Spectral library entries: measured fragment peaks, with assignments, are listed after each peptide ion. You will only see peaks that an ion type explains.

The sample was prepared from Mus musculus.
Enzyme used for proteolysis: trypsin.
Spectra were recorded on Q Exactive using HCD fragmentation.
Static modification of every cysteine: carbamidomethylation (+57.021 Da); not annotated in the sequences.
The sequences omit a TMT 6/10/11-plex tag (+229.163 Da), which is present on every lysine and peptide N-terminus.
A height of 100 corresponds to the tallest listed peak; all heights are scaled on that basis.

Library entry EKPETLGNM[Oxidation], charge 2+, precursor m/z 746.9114
166.054 24 y1
216.098 5 y2-CH4SO
230.171 100 tag ion
263.070 9 y2-NH3
280.097 5 y2
320.092 9 y3-NH3
331.218 19 a1
359.213 36 b1
471.788 58 b4(2+)
513.305 13 b5-H2O(2+)
522.311 46 b5(2+)
569.849 7 b6-H2O(2+)
578.853 30 b6(2+)
607.364 32 b7(2+)
655.872 6 b8-NH3(2+)
664.386 34 b8(2+)
688.474 8 a2
714.909 49 precursor-CH4SO(2+)
716.471 23 b2
914.569 5 a4
942.568 10 b4
1043.614 7 b5
P(correct): 99%

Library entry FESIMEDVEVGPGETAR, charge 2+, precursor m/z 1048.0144
112.087 4 immonium R-NH3
120.081 7 immonium F
155.081 9 internal-GP
158.092 8 y1-NH3
173.092 4 internal-TA
175.119 34 y1
230.170 100 tag ion
246.156 6 y2
284.124 11 internal-PGE
341.145 6 internal-GPGE
347.204 19 y3
349.244 29 a1
376.118 4 internal-MED
377.238 36 b1
385.171 4 internal-PGET
478.286 18 a2
506.281 56 b2
565.318 14 a3
575.303 12 b3-H2O
593.313 54 b3
613.293 5 y6-NH3
630.320 12 y6
670.315 13 y7-NH3
678.402 15 a4
687.341 22 y7
706.396 26 b4
786.409 26 y8
837.437 13 b5
915.453 7 y9
966.480 10 b6
1014.521 43 y10
1039.508 7 precursor-NH3(2+)
1081.507 31 b7
1129.552 8 y11
1180.577 6 b8
1258.588 6 y12
1309.618 10 b9
1310.623 10 b9 iso1
1389.631 8 y13
1390.635 10 y13 iso1
1589.748 6 y15
P(correct): 99%

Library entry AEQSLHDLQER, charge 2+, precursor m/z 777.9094
110.072 37 immonium H
158.093 9 y1-NH3
175.119 47 y1
230.171 86 tag ion
253.094 14 internal-HD
273.213 20 a1
301.208 34 b1
304.162 5 y2
402.255 12 a2
430.250 35 b2
448.247 13 b6(2+)
505.760 39 b7(2+)
545.305 100 y4
558.310 20 b3
562.307 8 b8(2+)
627.332 12 b4-H2O
645.341 36 b4
660.333 15 y5
730.431 12 a5
758.424 27 b5
769.399 11 precursor-NH3(2+)
797.390 10 y6
997.506 9 y8
1010.511 37 b7
1108.543 9 y9-NH3
P(correct): 99%

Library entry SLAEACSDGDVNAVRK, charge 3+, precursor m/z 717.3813
133.043 6 immonium C(cam)
201.087 4 internal-AE
214.119 4 internal-VN
230.170 100 tag ion
285.156 5 internal-VNA
289.208 10 a1
317.202 36 b1
376.276 35 y1
400.253 4 y5-NH3(2+)
402.292 10 a2
412.276 4 b2-H2O
430.287 24 b2
458.301 99 y6(2+)
473.328 5 a3
501.324 24 b3
515.351 12 y2-NH3
544.325 54 y8(2+)
602.374 5 a4
614.419 9 y3-NH3
630.366 39 b4
645.357 4 y10(2+)
685.454 9 y4-NH3
701.404 20 b5
760.888 9 y12(2+)
799.498 8 y5-NH3
833.440 5 a6
861.433 12 b6
915.593 9 y6
1063.495 14 b8
1087.642 6 y8
1235.542 11 b10
P(correct): 99%

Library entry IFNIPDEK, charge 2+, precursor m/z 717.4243
120.081 4 immonium F
213.087 1 internal-PD
230.170 100 tag ion
262.119 5 internal-FN
315.259 26 a1
342.130 1 internal-PDE
343.254 32 b1
375.203 1 internal-FNI
376.276 19 y1
462.328 4 a2
487.308 6 y2-H2O
490.323 15 b2
505.319 42 y2
576.371 9 a3
604.366 53 b3
620.346 3 y3
699.389 1 y4-H2O
708.913 1 precursor-NH3(2+)
709.413 1 precursor-NH3(2+) iso1
830.482 3 y5
929.529 5 b6
944.525 3 y6
1091.594 4 y7
P(correct): 99%